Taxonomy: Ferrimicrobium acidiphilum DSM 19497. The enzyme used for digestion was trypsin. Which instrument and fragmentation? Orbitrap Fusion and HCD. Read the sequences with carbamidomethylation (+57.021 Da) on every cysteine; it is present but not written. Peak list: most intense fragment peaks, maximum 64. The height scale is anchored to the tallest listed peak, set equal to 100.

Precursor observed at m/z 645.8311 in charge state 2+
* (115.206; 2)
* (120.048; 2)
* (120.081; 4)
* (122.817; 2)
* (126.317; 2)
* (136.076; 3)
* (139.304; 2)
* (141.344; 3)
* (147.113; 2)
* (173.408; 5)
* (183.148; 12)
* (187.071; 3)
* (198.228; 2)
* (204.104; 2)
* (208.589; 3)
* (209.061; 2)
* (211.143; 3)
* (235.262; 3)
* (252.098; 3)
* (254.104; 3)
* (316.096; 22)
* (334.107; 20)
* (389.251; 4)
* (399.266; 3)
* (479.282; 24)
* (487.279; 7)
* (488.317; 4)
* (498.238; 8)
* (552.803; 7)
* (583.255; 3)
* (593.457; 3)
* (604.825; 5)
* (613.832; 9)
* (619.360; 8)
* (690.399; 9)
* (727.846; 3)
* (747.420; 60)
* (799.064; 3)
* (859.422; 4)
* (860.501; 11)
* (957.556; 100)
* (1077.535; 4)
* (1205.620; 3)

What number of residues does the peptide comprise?
12 residues long.

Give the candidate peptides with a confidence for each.
- EGM[+15.9949]PIGAMVTLR 99%

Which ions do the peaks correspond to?
389.251 y3, 488.317 y4, 619.360 y5, 690.399 y6, 747.420 y7, 860.501 y8, 957.556 y9, 479.282 y9 2+, 552.803 y10 2+, 187.071 b2, 334.107 b3, 316.096 b3-H2O, 583.255 b6-H2O, 613.832 prec-CH4SO 2+, 183.148 internal PI-CO, 211.143 internal PI

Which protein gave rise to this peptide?
Large ribosomal subunit protein uL5 (rplE, A0A0D8FXN9), residues 88 to 99.

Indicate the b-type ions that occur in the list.
b2 and b3.